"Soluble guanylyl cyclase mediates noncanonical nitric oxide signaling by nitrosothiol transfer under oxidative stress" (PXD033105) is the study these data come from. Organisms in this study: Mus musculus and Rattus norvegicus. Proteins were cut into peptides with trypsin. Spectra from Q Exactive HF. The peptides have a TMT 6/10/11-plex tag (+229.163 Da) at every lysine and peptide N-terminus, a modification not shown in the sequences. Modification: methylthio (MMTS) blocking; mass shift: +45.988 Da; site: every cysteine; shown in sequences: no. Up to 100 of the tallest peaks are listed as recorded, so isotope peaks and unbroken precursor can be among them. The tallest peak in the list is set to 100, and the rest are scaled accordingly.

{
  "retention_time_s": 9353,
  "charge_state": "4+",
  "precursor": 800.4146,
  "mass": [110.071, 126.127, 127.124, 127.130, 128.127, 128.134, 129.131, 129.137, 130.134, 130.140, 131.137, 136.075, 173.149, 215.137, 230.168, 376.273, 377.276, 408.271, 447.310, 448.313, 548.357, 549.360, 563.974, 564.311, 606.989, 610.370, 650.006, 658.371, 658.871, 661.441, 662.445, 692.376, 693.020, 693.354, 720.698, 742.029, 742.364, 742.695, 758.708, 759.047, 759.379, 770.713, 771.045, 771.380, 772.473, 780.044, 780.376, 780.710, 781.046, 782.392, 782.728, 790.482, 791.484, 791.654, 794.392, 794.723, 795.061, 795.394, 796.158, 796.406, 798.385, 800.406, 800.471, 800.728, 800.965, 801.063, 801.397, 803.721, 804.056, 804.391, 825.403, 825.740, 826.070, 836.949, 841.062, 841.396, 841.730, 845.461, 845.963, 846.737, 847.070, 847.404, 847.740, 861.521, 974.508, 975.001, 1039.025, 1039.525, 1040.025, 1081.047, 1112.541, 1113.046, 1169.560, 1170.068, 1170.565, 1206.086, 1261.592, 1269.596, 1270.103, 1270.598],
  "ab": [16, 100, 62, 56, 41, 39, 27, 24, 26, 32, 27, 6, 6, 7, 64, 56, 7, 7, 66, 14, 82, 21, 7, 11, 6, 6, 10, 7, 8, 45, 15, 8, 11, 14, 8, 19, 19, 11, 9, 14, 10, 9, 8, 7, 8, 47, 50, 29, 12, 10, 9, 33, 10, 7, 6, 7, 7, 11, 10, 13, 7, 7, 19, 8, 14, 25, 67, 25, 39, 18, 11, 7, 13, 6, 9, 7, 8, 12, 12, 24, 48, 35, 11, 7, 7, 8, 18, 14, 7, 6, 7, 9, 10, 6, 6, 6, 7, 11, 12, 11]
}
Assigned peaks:
126.127: reporter ion
548.357: y3+
447.310: y2+
230.168: intact tag
127.124: reporter ion
127.130: reporter ion
376.273: y1+
780.376: b15+++ isotope
847.070: b17+++ isotope
780.044: b15+++
661.441: y4+
128.127: reporter ion
128.134: reporter ion
804.056: b16+++ isotope
847.404: b17+++ 2nd isotope
790.482: y5+
130.140: reporter ion
780.710: b15+++ 2nd isotope
131.137: reporter ion
129.131: reporter ion
130.134: reporter ion
803.721: b16+++
846.737: b17+++
129.137: reporter ion
549.360: y3+ isotope
742.364: b14+++ isotope
742.029: b14+++
804.391: b16+++ 2nd isotope
1039.025: b13++
662.445: y4+ isotope
693.354: b13+++ isotope
448.313: y2+ isotope
1039.525: b13++ isotope
796.406: prec-NH3++++ isotope
845.461: b10++
781.046: b15+++ 3rd isotope
1270.103: b17++ isotope
845.963: b10++ isotope
1269.596: b17++
847.740: b17+++ 3rd isotope
693.020: b13+++
742.695: b14+++ 2nd isotope
564.311: b10+++ isotope
1270.598: b17++ 2nd isotope
796.158: prec-NH3++++
791.484: y5+ isotope
650.006: b12+++
1169.560: b15++
1113.046: b14++ isotope
975.001: b12++ isotope
658.871: b7-NH3++ isotope
772.473: y5-H2O+
658.371: b7-NH3++
974.508: b12++
377.276: y1+ isotope
408.271: b3++
215.137: int LT
563.974: b10+++
861.521: y6+
1040.025: b13++ 2nd isotope
1112.541: b14++
606.989: b11+++
1170.565: b15++ 2nd isotope
836.949: b10-NH3++
1170.068: b15++ isotope
Proposed sequence: VKEMTERLEDEEEM[Oxidation]NAELTAK
P(correct): 0.99
Mods: oxidation on M14
Error: -3.5 ppm
Backbone bonds with an ion: 12 of 20
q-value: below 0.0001
Precursor neutral mass: 3197.629 Da
Stretches of unproven order: V1-E3, M4-D10